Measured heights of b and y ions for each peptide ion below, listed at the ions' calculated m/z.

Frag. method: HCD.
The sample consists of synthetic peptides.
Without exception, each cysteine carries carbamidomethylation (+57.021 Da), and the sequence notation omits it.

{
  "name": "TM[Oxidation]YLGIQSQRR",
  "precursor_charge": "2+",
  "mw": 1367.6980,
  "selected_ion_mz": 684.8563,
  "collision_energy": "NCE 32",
  "masses": [175.119, 249.090, 331.220, 412.154, 422.741, 459.279, 479.283, 525.238, 546.311, 560.815, 634.332, 674.369, 787.453, 844.475, 957.559, 1120.622, 1194.594],
  "heights": [100, 87, 5, 59, 18, 5, 31, 7, 13, 64, 13, 21, 7, 36, 15, 15, 11],
  "assignment": ["y1", "b2", "y2", "b3", "y7++", "y3", "y8++", "b4", "y4", "y9++", "y10++", "y5", "y6", "y7", "y8", "y9", "b10"]
}

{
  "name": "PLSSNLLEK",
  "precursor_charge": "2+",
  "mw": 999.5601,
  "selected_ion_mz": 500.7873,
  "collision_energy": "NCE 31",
  "masses": [147.113, 211.144, 276.155, 298.176, 389.239, 452.261, 499.251, 502.324, 612.335, 616.366, 703.398, 725.419, 790.430, 854.462, 903.515],
  "heights": [15, 33, 9, 4, 6, 1, 3, 3, 7, 4, 11, 2, 100, 1, 41],
  "assignment": ["y1", "b2", "y2", "b3", "y3", "y8++", "b5", "y4", "b6", "y5", "y6", "b7", "y7", "b8", "y8"]
}

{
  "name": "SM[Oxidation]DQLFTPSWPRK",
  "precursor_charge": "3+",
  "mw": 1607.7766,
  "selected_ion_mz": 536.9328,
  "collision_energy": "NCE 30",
  "masses": [147.113, 235.075, 350.102, 385.719, 400.267, 436.243, 478.160, 509.777, 566.319, 586.346, 591.244, 630.348, 673.378, 687.862, 738.313, 770.431, 871.478, 1018.547, 1131.631],
  "heights": [3, 14, 3, 59, 23, 11, 10, 7, 7, 14, 21, 5, 22, 21, 7, 100, 27, 13, 3],
  "assignment": ["y1", "b2", "b3", "y6++", "y3", "y7++", "b4", "y8++", "y9++", "y4", "b5", "y10++", "y5", "y11++", "b6", "y6", "y7", "y8", "y9"]
}

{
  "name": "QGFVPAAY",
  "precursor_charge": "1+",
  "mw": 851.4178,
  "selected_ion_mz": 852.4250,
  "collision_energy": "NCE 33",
  "masses": [182.081, 186.087, 253.118, 324.155, 333.156, 421.208, 432.224, 520.277, 529.277, 671.351],
  "heights": [10, 15, 20, 9, 100, 98, 9, 9, 2, 2],
  "assignment": ["y1", "b2", "y2", "y3", "b3", "y4", "b4", "y5", "b5", "b7"]
}